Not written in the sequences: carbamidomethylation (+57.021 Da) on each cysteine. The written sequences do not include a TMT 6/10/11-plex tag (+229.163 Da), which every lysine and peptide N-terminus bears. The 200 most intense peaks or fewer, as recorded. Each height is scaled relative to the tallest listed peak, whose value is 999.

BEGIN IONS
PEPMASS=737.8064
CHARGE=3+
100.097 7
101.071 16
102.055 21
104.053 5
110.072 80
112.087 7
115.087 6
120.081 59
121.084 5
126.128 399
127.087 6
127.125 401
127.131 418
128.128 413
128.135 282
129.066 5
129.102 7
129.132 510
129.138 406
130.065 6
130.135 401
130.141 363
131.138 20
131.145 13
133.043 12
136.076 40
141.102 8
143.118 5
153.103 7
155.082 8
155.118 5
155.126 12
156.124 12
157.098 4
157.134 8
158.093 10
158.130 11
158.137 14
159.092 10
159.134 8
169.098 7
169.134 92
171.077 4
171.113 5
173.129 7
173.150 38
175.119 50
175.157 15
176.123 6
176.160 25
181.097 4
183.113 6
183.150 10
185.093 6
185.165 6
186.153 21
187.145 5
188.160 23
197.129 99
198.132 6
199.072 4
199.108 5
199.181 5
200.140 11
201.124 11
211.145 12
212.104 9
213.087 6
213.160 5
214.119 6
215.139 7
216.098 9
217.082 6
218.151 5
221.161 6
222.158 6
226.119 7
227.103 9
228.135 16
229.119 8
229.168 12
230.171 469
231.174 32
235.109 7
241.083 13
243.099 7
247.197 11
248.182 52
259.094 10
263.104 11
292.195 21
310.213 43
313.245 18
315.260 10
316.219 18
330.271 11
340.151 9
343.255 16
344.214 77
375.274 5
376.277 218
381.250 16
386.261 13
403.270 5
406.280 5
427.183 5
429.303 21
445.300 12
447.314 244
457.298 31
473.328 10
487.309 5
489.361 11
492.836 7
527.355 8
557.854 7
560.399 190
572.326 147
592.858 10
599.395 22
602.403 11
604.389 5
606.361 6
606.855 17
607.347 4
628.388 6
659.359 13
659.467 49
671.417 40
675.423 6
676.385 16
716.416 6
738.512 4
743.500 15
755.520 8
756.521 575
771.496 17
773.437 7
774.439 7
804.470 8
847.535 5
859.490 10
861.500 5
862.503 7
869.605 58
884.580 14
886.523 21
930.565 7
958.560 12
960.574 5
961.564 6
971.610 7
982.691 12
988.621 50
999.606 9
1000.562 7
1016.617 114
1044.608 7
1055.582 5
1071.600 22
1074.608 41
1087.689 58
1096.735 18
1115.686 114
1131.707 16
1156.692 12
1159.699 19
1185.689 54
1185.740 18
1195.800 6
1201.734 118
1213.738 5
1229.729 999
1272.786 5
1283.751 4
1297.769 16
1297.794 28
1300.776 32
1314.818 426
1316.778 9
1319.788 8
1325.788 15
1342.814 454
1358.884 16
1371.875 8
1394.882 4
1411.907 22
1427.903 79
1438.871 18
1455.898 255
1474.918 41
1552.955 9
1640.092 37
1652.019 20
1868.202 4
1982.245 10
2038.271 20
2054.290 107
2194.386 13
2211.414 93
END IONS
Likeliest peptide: NLDSKVNIIPVIAK, confident
PTMs: only the fixed ones; Chemical formula: C93[13C]12H182N21[15N]3O26; Calculated monoisotopic mass: 2210.3971 Da; Share of listed intensity explained: 83%; Cleavages seen: 13 of 13; From protein: Septin-10 (SEPTIN10, Q9P0V9)
Matched peaks:
1229.729	b7
756.521	y5
129.132	tag reporter
230.171	whole tag
1342.814	b8
1314.818	a8
127.131	tag reporter
128.128	tag reporter
129.138	tag reporter
127.125	tag reporter
130.135	tag reporter
126.128	tag reporter
130.141	tag reporter
128.135	tag reporter
1455.898	b9
447.314	y2
376.277	y1
560.399	y3
572.326	b3
1201.734	a7
1016.617	b5
1115.686	b6
197.129	PV internal
2211.414	precursor
169.134	PV-CO internal
1427.903	a9
344.214	b1
869.605	y6
1087.689	a6
988.621	a5
659.467	y4
310.213	IPV internal
1640.092	y11
231.174	whole tag M+1
457.298	b2
429.303	a2
1652.019	b11
131.138	tag reporter
1438.871	b9-NH3
1096.735	y8
316.219	a1
606.855	b7-NH3++
381.250	PVIA internal
228.135	NI internal
1325.788	b8-NH3
659.359	b4
131.145	tag reporter
211.145	IP internal
445.300	SK internal
982.691	y7
200.140	NI-CO internal
201.124	LD-CO internal
183.150	IP-CO internal
1552.955	b10
229.119	LD internal
198.132	PV internal M+1
1195.800	y9
185.165	VI-CO internal
606.361	b7-H2O++
214.119	VN internal
213.160	VI internal
1868.202	y13

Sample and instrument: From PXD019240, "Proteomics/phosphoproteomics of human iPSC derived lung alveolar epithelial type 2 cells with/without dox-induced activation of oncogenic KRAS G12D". Organism(s): Homo sapiens. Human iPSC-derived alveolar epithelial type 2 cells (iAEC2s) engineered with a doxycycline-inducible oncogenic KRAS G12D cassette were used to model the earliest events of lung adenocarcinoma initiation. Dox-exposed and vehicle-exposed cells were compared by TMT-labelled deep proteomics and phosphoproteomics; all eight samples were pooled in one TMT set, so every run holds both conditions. Sample conditions: strain: iPSC line with NKX2-1 GFP and SFTPC tdTomato reporters; material: iPSC-derived alveolar epithelial type 2 cells; genotype: doxycycline-inducible KRAS G12D in AAVS1; extract: whole proteome; tmt mix: doxycycline vs vehicle. Proteins were cut into peptides with trypsin. Data acquired on Q Exactive HF-X. The software merged each recognised isotope cluster into one peak at charge 1.